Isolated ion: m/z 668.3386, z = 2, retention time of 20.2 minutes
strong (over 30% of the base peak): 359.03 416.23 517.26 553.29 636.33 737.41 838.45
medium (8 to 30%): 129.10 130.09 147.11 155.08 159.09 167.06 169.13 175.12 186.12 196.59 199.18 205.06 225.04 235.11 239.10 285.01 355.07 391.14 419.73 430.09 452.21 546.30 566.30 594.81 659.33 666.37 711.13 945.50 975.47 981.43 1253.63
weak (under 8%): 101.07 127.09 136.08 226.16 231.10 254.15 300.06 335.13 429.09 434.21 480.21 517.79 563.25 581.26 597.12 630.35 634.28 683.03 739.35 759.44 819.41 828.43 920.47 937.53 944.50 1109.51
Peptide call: EDGPVTALHPGSR, 99%
Modifications: none; Formula: C56H90N18O20; Theoretical neutral mass: 1334.6579 Da; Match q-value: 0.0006; Neutral mass: 1334.663 Da; Residues whose order the peaks leave open: E1-D2, P10-S12
Peak assignments: 175.12 = y1, 254.15 = int. GPV, 416.23 = y4, 419.73 = y8++, 480.21 = b5-H2O, 517.79 = y10++, 546.30 = y11++, 553.29 = y5, 581.26 = b6-H2O, 594.81 = y12-H2O++, 659.33 = prec-H2O++, 666.37 = y6, 737.41 = y7, 838.45 = y8, 937.53 = y9

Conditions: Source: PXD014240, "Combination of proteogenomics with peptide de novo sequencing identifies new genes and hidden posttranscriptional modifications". The sample derives from Sordaria macrospora. Sample conditions: strain: R19027 (wild type); genotype: wild type; genome: PRJNA391581; material: mycelium; time: 7 days; medium: BMM liquid medium; method: trypsin digestion, pH 8. Protease: trypsin.